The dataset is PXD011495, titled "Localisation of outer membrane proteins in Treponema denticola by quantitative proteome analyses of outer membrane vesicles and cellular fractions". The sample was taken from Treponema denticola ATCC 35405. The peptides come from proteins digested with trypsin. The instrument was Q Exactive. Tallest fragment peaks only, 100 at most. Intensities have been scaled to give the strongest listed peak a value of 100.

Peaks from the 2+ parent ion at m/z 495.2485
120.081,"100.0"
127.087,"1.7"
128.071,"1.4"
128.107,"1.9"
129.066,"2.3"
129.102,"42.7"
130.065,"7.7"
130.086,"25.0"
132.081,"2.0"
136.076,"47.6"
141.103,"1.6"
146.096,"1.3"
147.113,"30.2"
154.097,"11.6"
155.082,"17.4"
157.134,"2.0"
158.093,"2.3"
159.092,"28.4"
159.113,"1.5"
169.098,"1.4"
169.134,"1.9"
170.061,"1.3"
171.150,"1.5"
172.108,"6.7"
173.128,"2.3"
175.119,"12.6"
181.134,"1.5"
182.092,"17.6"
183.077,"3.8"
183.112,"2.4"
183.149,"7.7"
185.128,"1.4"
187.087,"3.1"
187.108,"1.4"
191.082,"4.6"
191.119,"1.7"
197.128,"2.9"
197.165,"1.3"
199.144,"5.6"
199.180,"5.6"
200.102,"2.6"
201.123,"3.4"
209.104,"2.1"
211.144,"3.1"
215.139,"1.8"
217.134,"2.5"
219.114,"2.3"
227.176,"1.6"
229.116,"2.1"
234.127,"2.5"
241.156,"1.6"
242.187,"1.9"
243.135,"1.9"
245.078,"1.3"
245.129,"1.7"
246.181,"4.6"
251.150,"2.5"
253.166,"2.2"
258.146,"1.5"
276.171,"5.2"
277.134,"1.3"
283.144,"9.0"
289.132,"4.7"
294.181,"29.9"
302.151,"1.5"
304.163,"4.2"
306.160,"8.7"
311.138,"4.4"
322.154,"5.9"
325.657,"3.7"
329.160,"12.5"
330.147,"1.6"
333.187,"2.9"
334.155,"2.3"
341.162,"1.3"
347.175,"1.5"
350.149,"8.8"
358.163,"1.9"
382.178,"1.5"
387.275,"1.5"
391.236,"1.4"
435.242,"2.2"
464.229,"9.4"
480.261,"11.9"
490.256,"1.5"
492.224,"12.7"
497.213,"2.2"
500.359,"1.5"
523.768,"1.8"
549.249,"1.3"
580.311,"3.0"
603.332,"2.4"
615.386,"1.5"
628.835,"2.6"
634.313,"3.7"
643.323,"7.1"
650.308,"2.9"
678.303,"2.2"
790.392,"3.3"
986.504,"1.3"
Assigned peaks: 147.113 = y1, 294.181 = y2, 480.261 = y3, 643.323 = y4, 790.392 = y5, 200.102 = b2, 347.175 = b3, 129.102 = y1-H2O, 130.086 = y1-NH3, 276.171 = y2-H2O, 182.092 = b2-H2O, 183.077 = b2-NH3, 329.160 = b3-H2O, 330.147 = b3-NH3, 492.224 = b4-H2O, 678.303 = b5-H2O, 172.108 = a2, 191.119 = internal AF-CO, 219.114 = internal AF, 283.144 = internal FY-CO, 306.160 = internal WF-CO, 311.138 = internal FY, 322.154 = internal YW-CO, 334.155 = internal WF, 350.149 = internal YW, 382.178 = internal AFY, 120.081 = imm F, 136.076 = imm Y, 159.092 = imm W
First choice: QAFYWFK - 0.99
Mods: none; Calculated monoisotopic mass: 988.4807 Da; Error: +1.8 ppm; Matched intensity: 67%; Bonds covered: 5 of 6; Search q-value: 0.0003; Source protein: Sel1 repeat family protein (TDE_1171, Q73NI1)